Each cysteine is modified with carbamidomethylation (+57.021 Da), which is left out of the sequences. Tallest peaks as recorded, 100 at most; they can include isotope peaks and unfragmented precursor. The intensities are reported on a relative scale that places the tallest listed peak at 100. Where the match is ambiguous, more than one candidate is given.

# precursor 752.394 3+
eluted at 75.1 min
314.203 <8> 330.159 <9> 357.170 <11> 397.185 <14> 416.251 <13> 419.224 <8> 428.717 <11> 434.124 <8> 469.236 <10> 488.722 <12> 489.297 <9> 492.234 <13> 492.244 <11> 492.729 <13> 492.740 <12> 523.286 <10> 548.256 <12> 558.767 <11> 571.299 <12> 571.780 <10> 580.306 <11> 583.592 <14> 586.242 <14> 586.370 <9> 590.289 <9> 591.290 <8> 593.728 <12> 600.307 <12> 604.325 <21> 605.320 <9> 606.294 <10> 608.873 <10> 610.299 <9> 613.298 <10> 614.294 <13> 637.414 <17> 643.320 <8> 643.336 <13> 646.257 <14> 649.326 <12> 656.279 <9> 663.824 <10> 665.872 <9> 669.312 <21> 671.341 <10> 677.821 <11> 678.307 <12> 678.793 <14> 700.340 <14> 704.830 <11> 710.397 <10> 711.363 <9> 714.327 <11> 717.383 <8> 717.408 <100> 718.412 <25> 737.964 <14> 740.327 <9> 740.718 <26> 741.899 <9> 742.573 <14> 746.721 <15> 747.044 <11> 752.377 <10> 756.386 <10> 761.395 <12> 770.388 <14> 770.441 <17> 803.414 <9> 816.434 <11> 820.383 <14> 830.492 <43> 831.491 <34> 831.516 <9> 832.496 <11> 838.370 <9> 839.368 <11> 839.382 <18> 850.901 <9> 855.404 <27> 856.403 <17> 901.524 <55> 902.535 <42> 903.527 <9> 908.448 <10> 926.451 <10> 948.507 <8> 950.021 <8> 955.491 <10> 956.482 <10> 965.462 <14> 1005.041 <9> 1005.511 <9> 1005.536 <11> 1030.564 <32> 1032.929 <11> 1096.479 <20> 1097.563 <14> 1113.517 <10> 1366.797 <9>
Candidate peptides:
  QTEKDPGVQELEALIDTIQK (confidence 90%)
Mods: none
Chemical formula: C97H163N25O36
Calculated monoisotopic mass: 2254.1693 Da
Bonds covered: 8 of 19
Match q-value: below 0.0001
Order not fixed by the main ion series: Q1-V8, E10-L11, T17-K20
Fragment ions: 357.170 VQE internal, 469.236 b4-H2O, 489.297 y4, 492.244 b9 2+, 548.256 b10-NH3 2+, 604.325 y5, 613.298 b11 2+, 669.312 b12-NH3 2+, 677.821 b12 2+, 704.830 b13-NH3 2+, 717.408 y6, 718.412 y6 13C, 741.899 y13-NH3 2+, 746.721 p-NH3 3+, 830.492 y7, 831.491 y7 13C, 832.496 y7 13C2, 838.370 b8-NH3, 855.404 b8, 856.403 b8 13C, 901.524 y8, 902.535 y8 13C, 965.462 b9-H2O, 1030.564 y9

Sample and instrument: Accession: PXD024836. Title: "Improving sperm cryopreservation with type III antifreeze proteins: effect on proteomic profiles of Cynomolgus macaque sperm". Cleaved with trypsin. MS used: timsTOF Pro.